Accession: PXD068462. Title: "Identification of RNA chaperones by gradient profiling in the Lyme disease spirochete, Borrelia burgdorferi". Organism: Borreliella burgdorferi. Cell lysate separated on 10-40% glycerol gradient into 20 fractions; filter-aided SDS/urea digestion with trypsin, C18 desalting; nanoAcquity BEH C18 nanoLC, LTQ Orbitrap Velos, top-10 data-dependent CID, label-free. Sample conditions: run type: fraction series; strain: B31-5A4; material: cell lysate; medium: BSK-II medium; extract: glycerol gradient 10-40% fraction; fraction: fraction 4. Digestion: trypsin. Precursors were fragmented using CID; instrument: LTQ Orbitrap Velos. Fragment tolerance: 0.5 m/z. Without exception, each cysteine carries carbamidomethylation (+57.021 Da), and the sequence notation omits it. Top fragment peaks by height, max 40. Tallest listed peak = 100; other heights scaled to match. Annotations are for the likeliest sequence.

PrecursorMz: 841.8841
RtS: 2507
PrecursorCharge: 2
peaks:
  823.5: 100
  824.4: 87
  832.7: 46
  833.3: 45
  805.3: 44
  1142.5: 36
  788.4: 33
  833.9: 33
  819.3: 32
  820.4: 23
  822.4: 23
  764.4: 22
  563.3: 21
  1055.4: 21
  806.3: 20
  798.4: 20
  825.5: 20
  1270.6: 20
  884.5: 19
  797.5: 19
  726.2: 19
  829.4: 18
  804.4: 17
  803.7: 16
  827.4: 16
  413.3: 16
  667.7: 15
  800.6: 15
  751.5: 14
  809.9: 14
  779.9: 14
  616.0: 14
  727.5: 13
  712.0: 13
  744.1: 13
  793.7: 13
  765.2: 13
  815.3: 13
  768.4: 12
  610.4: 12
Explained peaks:
m/z 563.3: y5
m/z 726.2: y6 +Y
m/z 827.4: y7 +T
m/z 884.5: y8 +G
m/z 1055.4: y10 +GN
m/z 1142.5: y11 +S
m/z 1270.6: y12 +Q
m/z 413.3: b4
m/z 712.0: y14-H2O 2+
m/z 610.4: b6-H2O
m/z 832.7: precursor-H2O 2+
Putative peptide: ELAVQSGNGTYSDADR (probable, 90%)
Modified residues: none
Theoretical neutral mass: 1681.7544 Da
Source protein: Flagellar filament 41 kDa core protein (fla, P11089)
Species: Borreliella burgdorferi
Observed mass: 1681.754 Da
Order taken from the database: E1-V4, G7-N8, S12-R16